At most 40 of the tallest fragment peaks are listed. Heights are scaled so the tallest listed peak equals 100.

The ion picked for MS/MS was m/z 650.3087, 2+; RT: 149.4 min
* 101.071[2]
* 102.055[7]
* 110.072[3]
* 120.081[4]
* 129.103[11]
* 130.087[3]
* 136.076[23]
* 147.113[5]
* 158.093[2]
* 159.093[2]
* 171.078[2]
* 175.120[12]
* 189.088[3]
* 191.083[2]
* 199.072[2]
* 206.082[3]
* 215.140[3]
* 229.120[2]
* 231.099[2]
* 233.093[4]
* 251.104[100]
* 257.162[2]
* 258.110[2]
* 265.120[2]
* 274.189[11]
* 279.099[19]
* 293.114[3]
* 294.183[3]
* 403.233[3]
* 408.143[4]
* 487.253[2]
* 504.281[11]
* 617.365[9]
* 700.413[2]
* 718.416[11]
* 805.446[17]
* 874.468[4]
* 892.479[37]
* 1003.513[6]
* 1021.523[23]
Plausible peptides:
* DYESSTLTEVR	near certain
Error: +2.9 ppm
Matched intensity: 87%
Bond coverage: 9 of 10
Precursor neutral mass: 1298.603 Da
Stretches of unproven order: D1-Y2
Identified fragments: 102.06 imm(E), 136.08 imm(Y), 158.09 y1-NH3, 171.08 int ST-H2O, 175.12 y1, 189.09 int ST, 215.14 int TL, 229.12 int EV, 231.10 int TE, 251.10 a2, 257.16 y2-NH3, 265.12 int YE-CO, 274.19 y2, 279.10 b2, 293.11 int YE, 403.23 y3, 408.14 b3, 487.25 y4-NH3, 504.28 y4, 617.37 y5, 718.42 y6, 805.45 y7, 874.47 y8-H2O, 892.48 y8, 1003.51 y9-H2O, 1021.52 y9

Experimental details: The sample: organism: human gut metagenome; material: feces; clinical group: healthy. The digest was prepared with trypsin. MS/MS on orbitrap, fragmentation by HCD.